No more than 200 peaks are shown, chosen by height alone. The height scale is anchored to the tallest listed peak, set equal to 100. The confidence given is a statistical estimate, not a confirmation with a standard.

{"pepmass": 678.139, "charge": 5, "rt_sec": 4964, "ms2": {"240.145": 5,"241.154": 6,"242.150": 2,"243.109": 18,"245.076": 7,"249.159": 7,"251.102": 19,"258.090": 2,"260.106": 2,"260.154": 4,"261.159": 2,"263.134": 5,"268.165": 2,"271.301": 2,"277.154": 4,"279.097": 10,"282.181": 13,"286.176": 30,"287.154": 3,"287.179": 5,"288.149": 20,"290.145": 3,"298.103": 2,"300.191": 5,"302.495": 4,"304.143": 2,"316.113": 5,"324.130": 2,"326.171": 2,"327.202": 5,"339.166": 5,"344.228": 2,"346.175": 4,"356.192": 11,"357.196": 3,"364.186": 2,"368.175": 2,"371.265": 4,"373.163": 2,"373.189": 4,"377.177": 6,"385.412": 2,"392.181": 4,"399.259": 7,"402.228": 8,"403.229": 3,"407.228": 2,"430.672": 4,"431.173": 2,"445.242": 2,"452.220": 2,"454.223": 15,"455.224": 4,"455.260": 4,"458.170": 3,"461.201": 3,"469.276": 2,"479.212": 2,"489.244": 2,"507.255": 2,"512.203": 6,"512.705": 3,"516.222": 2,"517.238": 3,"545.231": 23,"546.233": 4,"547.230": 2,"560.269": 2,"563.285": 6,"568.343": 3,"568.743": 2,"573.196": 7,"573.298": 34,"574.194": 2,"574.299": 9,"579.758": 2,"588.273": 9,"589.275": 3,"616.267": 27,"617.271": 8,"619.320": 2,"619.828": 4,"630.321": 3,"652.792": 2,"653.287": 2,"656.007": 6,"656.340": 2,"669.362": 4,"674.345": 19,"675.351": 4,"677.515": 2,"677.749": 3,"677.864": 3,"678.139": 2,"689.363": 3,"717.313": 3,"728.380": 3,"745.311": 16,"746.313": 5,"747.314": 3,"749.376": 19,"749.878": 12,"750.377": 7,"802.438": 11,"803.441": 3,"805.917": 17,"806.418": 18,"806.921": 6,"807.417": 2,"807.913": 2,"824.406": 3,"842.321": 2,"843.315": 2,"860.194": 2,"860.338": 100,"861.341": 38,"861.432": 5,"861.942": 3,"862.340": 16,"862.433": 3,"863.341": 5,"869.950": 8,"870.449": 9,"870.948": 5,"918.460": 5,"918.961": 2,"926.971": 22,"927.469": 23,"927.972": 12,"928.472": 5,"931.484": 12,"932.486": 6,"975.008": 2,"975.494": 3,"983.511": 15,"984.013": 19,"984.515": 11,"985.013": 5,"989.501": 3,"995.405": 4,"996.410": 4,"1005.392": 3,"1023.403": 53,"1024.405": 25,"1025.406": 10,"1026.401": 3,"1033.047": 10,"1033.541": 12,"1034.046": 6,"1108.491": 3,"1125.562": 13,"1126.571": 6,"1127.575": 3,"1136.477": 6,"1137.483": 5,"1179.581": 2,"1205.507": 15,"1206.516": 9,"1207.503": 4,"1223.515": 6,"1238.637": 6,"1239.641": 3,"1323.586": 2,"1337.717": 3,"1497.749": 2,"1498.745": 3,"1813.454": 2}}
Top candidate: RMPC[Carbamidomethyl]AEDYLSVVLNQLC[Carbamidomethyl]VLH[Carbamidomethyl]EKTPVSDR
Conf.: fairly high, 90%
Mods: carbamidomethylation on C4, carbamidomethylation on C17 and carbamidomethylation on H20
Chemical formula: C144H236N42O46S3
Calculated monoisotopic mass: 3385.6581 Da
Explained intensity: 88%
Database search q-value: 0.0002
Protein match: Albumin (ALB, P02768)
Location: 469-496
Protein's organism: Homo sapiens
Observed mass: 3385.659 Da
Residues the ladder does not order: R1-M2, P3-C4, P24-V25, D27-R28
Fragment matches:
860.338: b7+
1023.403: b8+
861.341: b7+ isotope
573.298: y5+
286.176: int(SVV)
616.267: b5+
1024.405: b8+ isotope
927.469: y15++ isotope
545.231: b4+
926.971: y15++
288.149: b2+
749.376: y12++
674.345: y6+
984.013: y16++ isotope
251.102: int(DY-CO)
806.418: y13++ isotope
243.109: int(NQ)
805.917: y13++
745.311: b6+
862.340: b7+ 2nd isotope
1205.507: b10-H2O+
983.511: y16++
1125.562: y9+
282.181: int(LSV-H2O)
749.878: y12++ isotope
1033.541: y17++ isotope
931.484: y8+
927.972: y15++ 2nd isotope
984.515: y16++ 2nd isotope
802.438: y7+
356.192: int(LNQ)
1025.406: b8+ 2nd isotope
1033.047: y17++
279.097: int(DY)
574.299: y5+ isotope
588.273: a5+
1206.516: b10-H2O+ isotope
870.449: y14++ isotope
869.950: y14++
617.271: b5+ isotope
249.159: int(YL-CO)
750.377: y12++ 2nd isotope
573.196: int(PC[Carbamidomethyl]AED)
245.076: int(ED)
399.259: int(LSVV)
806.921: y13++ 2nd isotope
1126.571: y9+ isotope
512.203: b8++
932.486: y8+ isotope
1238.637: y10+
1136.477: b9+
563.285: y9++
377.177: y3+
1223.515: b10+
1034.046: y17++ 2nd isotope
656.007: y16+++
870.948: y14++ 2nd isotope
1137.483: b9+ isotope
863.341: b7+ 3rd isotope
300.191: int(LSV)
985.013: y16++ 3rd isotope
327.202: int(VLN)
316.113: int(AED)
928.472: y15++ 3rd isotope
746.313: b6+ isotope
918.460: y15-NH3++
287.179: int(SVV) isotope
861.432: y14-NH3++
346.175: int(YLS-H2O)
669.362: y11++
392.181: int(DYL)
675.351: y6+ isotope
995.405: a8+
996.410: a8+ isotope
455.260: int(VLNQ)
260.154: a2+
546.233: b4+ isotope
277.154: int(YL)
619.828: y10++
430.672: b7++
373.189: int(LC[Carbamidomethyl]V)
512.705: b8++ isotope
357.196: int(LNQ) isotope
1108.491: a9+
1239.641: y10+ isotope
290.145: y2+
517.238: a4+
458.170: int(PC[Carbamidomethyl]AE)
1498.745: y12+ isotope
717.313: a6+
1127.575: y9+ 2nd isotope
1005.392: b8-H2O+
589.275: a5+ isotope
803.441: y7+ isotope
287.154: y5++
747.314: b6+ 2nd isotope
1026.401: b8+ 3rd isotope
1337.717: y11+
807.417: y13++ 3rd isotope
364.186: int(YLS)
918.961: y15-NH3++ isotope
652.792: b11-H2O++
842.321: b7-H2O+
479.212: int(DYLS)
568.743: b9++
1497.749: y12+
260.106: int(C[Carbamidomethyl]V)
469.276: int(LNQL)
242.150: int(QL)
268.165: int(SVV-H2O)
298.103: int(AED-H2O)
516.222: int(NQLC[Carbamidomethyl])
431.173: b7++ isotope
678.139: prec^5
258.090: int(PC[Carbamidomethyl])
656.340: y16+++ isotope
368.175: b3-NH3+
324.130: int(H[Carbamidomethyl]E)

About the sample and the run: The specimen is from Homo sapiens. Tendon biopsies from patients with acute Achilles tendon rupture taken during surgical repair were profiled by label-free proteomics to find proteins prognostic of good versus poor 1-year patient-reported and functional outcome. The candidate eEF2 was then studied by gene silencing in fibroblasts. The sample: material: Achilles tendon biopsy; clinical group: acute Achilles tendon rupture; method: C18 nanoLC, Q Exactive HF, data-dependent HCD. The digesting enzyme was trypsin. Fragmentation was done with HCD.